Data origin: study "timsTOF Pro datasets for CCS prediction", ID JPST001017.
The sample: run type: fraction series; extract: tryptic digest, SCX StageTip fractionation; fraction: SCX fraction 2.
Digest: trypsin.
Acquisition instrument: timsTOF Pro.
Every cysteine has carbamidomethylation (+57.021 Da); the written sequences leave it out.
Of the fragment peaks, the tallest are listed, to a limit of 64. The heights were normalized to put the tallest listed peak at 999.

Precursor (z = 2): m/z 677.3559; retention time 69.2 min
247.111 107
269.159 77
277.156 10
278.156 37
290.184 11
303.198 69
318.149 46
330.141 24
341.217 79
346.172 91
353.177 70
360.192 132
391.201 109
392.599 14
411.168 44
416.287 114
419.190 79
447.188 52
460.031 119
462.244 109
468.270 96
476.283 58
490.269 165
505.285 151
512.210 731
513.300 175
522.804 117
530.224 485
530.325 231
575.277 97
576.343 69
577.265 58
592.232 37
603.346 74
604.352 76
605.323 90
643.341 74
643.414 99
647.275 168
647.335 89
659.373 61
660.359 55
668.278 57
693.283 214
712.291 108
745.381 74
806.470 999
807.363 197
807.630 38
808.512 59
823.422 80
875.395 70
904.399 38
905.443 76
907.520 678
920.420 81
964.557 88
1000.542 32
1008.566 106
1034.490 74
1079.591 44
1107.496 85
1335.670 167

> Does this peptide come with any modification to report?
Yes. On the peptide: cyclisation to pyroglutamate on the N-terminus.

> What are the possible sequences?
1) [Gln->pyro-Glu]-QYATTYINIVGK 99%

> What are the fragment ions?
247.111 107 a2
269.159 77 n/a
277.156 10 n/a
278.156 37 n/a
290.184 11 n/a
303.198 69 y3
318.149 46 a3
330.141 24 n/a
341.217 79 int. INI
346.172 91 n/a
353.177 70 n/a
360.192 132 n/a
391.201 109 n/a
392.599 14 n/a
411.168 44 n/a
416.287 114 y4
419.190 79 a4
447.188 52 b4
460.031 119 n/a
462.244 109 n/a
468.270 96 n/a
476.283 58 n/a
490.269 165 n/a
505.285 151 n/a
512.210 731 n/a
513.300 175 y5-17
522.804 117 n/a
530.224 485 b5-18
530.325 231 y5
575.277 97 n/a
576.343 69 n/a
577.265 58 n/a
592.232 37 n/a
603.346 74 n/a
604.352 76 n/a
605.323 90 n/a
643.341 74 n/a
643.414 99 y6
647.275 168 n/a
647.335 89 n/a
659.373 61 n/a
660.359 55 n/a
668.278 57 n/a
693.283 214 b6-18
712.291 108 n/a
745.381 74 n/a
806.470 999 y7
807.363 197 b7-17
807.630 38 n/a
808.512 59 n/a
823.422 80 n/a
875.395 70 n/a
904.399 38 n/a
905.443 76 n/a
907.520 678 y8
920.420 81 b8-18
964.557 88 n/a
1000.542 32 n/a
1008.566 106 y9
1034.490 74 b9-17
1079.591 44 y10
1107.496 85 n/a
1335.670 167 n/a

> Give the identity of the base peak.
What appears at m/z 806.470 is y7, namely the last 7 residues (YINIVGK), charge 1+.

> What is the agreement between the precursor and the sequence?
The error is -0.3 ppm, given a calculated m/z of 677.3561.

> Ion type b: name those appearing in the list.
b4.